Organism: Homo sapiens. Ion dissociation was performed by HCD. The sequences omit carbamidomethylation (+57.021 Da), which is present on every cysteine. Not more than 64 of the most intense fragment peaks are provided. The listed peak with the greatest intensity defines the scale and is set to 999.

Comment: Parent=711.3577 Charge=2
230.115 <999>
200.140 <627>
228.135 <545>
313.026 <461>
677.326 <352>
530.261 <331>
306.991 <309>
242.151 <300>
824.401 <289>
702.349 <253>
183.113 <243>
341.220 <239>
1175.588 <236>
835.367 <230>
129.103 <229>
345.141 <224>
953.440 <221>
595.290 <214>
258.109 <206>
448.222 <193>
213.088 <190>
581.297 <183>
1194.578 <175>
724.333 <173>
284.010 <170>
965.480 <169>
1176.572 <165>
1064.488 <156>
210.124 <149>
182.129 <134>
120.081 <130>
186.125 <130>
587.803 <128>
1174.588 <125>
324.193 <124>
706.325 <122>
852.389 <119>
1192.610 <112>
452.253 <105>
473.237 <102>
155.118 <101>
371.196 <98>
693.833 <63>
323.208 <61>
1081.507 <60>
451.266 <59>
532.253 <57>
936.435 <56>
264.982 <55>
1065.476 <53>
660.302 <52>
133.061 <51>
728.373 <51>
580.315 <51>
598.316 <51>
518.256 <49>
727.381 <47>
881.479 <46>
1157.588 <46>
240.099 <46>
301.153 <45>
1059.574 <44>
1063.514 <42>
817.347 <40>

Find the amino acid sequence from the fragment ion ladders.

The precursor appears at m/z 711.3577 with charge 2+; its neutral mass is 1420.701 Da.

y-ion series, C-terminus onward, starting at 19.018 (water plus a proton):
y1 133.061: +114.043 = N
y2 230.115: +97.054 = P
y3 345.141: +115.026 = D
y4 473.237: +128.096 = K
y5 530.261: +57.024 = G
y6 677.326: +147.065 = F
y7 824.401: +147.075 = F
y8 953.440: +129.039 = E
y9 1081.507: +128.067 = Q
y10 1194.578: +113.071 = L/I
From the final y ion to the full peptide (MH+): 227.13 = possibly A + R, or L/I + N, or Q + V

b series from the N-terminal end, starting value H+ (1.007):
b2 228.135: +227.128 = possibly A + R, or L/I + N, or Q + V
b3 341.220: +113.085 = L/I
b5 598.316: +257.096 = possibly C(+57.02) + P, or E + Q
b? 1192.610: +594.294 = a gap, left open
From: last b ion; to: whole peptide (MH+ - H2O); difference: 211.09 = possibly N + P

Result: <gap 227.128>LQEFFGKDPN, incomplete where a mass is shown. L = Leu or Ile.

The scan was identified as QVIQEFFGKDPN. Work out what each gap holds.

227.128 = QV (calculated 227.127)
Calculated mass 1420.699 Da; observed 1420.701 Da.

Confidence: very high
Matched peaks:
- 133.06: y1
- 230.12: y2
- 345.14: y3
- 473.24: y4
- 530.26: y5
- 677.33: y6
- 824.40: y7
- 953.44: y8
- 1081.51: y9
- 1194.58: y10
- 228.14: b2
- 341.22: b3
- 598.32: b5
- 1192.61: b10
- 213.09: y2-NH3
- 660.30: y6-NH3
- 1064.49: y9-NH3
- 532.25: y9-H2O 2+
- 1176.57: y10-H2O
- 210.12: b2-H2O
- 323.21: b3-H2O
- 324.19: b3-NH3
- 451.27: b4-H2O
- 452.25: b4-NH3
- 580.32: b5-H2O
- 581.30: b5-NH3
- 727.38: b6-H2O
- 728.37: b6-NH3
- 1059.57: b9-H2O
- 1174.59: b10-H2O
- 1175.59: b10-NH3
- 587.80: b10-H2O 2+
- 200.14: a2
- 702.35: precursor-H2O 2+
- 186.13: internal GK
- 240.10: internal QE-H2O
- 242.15: internal IQ
- 258.11: internal QE
- 301.15: internal GKD
- 371.20: internal IQE
- 448.22: internal FGKD
- 120.08: immonium F